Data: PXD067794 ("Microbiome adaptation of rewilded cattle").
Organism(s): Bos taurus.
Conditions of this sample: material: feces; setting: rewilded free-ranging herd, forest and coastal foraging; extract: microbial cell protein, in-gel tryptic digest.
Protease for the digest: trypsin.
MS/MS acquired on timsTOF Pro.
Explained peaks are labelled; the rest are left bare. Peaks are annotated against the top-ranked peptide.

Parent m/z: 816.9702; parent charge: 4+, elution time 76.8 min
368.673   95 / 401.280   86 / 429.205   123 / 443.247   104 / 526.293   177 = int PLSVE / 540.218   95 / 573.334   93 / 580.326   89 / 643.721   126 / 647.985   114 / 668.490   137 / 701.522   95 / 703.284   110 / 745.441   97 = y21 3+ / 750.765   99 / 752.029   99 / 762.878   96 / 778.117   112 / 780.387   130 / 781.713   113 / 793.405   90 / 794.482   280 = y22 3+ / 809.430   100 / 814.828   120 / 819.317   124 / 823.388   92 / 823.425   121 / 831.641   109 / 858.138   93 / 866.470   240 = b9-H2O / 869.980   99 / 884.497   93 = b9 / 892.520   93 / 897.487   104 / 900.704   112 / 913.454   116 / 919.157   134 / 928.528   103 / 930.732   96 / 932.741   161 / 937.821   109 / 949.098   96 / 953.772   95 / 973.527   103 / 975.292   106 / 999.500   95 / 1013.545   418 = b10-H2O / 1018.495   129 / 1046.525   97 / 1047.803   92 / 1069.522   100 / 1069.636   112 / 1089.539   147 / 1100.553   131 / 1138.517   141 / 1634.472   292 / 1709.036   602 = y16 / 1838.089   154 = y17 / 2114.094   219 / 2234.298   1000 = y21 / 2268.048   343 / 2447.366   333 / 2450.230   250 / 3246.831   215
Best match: LQGGLSQLSFPLSVEPALGPYKVVLLKEPGK
ID confidence: possible, 60%
Runners-up: none of these (possible, 40%)
Measured neutral mass: 3263.852 Da